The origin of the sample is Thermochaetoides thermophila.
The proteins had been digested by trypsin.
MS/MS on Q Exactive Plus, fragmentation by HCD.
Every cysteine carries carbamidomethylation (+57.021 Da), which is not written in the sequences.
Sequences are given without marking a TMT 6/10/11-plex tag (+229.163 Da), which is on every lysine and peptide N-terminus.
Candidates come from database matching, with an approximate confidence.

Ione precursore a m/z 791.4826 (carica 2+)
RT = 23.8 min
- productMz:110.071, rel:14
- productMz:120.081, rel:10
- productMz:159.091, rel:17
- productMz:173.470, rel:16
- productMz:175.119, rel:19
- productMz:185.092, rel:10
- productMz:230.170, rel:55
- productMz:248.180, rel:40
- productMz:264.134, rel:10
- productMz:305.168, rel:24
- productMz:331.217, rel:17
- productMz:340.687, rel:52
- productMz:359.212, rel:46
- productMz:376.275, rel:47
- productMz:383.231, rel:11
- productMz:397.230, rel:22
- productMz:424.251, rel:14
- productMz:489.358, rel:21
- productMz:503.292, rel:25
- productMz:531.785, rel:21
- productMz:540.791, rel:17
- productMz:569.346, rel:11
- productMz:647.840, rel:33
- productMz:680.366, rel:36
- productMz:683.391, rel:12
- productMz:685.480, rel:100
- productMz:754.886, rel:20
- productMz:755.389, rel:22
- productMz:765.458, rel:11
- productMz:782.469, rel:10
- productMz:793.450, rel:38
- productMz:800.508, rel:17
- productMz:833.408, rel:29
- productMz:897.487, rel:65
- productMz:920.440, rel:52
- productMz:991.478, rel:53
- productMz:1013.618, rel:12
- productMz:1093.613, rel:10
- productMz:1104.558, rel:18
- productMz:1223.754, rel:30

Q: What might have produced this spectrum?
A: EPINVDPVLK
Probability correct: 99%
Competing matches: -

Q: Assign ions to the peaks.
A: y1 376.275 | y2 489.358 | y4 685.480 | y5 800.508 | y7 1013.618 | y9 1223.754 | b1 359.212 | b3 569.346 | b4 683.391 | b6 897.487 | b8 1093.613 | a1 331.217 | intact tag 230.170

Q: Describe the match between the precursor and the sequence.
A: The calculated m/z comes out at 791.4844, for an error of -2.3 ppm.